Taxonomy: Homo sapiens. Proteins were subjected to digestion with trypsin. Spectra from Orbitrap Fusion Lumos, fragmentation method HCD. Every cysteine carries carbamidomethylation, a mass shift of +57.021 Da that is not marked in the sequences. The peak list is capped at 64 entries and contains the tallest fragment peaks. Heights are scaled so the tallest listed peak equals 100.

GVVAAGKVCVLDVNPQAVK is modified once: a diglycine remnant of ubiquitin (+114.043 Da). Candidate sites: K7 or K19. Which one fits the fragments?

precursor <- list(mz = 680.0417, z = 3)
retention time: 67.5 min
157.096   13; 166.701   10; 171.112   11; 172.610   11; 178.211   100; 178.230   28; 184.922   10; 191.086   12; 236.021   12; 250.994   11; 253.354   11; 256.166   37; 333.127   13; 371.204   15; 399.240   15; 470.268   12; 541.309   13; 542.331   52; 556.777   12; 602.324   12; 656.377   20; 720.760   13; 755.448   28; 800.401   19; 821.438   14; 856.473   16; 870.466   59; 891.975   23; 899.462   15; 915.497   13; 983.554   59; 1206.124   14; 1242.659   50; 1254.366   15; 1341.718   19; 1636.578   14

The modification is located at K7, i.e. GVVAAGK(gg)VCVLDVNPQAVK. K7, not K19, is consistent with y5 at 542.331, y8 at 870.466 and y9 at 983.554.

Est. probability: 0.99
Peaks accounted for:
y9: 983.554
y8: 870.466
y5: 542.331
y11: 1242.659
b3: 256.166
y7: 755.448
y16 2+: 891.975
y6: 656.377
y12: 1341.718
y15 2+: 856.473
internal-AGK(gg): 371.204
b2: 157.096
internal-VA: 171.112